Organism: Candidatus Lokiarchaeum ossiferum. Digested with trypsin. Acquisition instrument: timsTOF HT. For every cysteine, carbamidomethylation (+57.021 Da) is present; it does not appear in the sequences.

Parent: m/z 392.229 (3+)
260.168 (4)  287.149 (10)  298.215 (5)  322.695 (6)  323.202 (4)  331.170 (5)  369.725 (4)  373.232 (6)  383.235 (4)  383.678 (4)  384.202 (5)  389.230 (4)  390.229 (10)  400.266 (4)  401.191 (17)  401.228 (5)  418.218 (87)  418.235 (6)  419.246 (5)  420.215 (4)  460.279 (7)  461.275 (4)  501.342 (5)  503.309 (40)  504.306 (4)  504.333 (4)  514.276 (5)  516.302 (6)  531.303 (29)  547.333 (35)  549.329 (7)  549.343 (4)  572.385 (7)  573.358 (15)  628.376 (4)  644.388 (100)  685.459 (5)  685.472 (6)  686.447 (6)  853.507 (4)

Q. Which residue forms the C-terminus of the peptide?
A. K (lysine).

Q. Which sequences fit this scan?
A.
#1 RFNLPFRPK (98%)

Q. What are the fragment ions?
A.
287.15 → b2-NH3
322.70 → y5++
383.24 → y3-NH3
400.27 → y3
401.19 → b3-NH3
401.23 → internal PFR
418.22 → b3
503.31 → a4
514.28 → b4-NH3
531.30 → b4
547.33 → y4
644.39 → y5

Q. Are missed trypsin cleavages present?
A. 1, C-terminal to R1.